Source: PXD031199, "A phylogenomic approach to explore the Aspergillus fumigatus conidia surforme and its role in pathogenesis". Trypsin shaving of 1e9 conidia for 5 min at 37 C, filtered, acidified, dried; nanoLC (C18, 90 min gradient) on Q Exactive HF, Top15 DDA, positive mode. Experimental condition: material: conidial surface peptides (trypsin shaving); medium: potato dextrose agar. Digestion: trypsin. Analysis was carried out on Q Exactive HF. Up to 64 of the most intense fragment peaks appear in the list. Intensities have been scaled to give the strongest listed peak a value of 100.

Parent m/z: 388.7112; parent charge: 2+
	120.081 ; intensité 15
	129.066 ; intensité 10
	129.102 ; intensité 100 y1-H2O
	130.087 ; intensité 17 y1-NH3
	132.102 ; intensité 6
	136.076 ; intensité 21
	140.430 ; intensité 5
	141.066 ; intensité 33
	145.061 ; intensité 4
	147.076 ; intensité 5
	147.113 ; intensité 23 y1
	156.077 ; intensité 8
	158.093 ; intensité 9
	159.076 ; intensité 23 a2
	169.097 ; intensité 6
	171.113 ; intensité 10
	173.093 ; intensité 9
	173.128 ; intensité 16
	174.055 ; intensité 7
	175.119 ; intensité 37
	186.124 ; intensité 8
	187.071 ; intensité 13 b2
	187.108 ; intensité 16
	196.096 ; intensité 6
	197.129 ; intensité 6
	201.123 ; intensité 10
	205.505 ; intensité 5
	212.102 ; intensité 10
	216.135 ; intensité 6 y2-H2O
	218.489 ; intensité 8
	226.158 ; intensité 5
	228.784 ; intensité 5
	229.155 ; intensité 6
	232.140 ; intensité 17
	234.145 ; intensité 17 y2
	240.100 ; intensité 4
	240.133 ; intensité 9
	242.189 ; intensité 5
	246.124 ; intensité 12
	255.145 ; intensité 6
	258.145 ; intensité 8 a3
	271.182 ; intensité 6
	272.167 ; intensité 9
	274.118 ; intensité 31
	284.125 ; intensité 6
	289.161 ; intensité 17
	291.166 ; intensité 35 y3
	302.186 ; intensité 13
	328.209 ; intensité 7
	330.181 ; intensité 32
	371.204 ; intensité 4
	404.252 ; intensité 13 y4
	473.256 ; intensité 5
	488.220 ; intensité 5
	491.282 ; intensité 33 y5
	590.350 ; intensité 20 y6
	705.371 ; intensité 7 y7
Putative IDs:
1. ADVSLGSK, probability 99%
Calculated monoisotopic mass: 775.4076 Da; Precursor error: +0.3 ppm; Explained intensity: 40%; Observed mass: 775.408 Da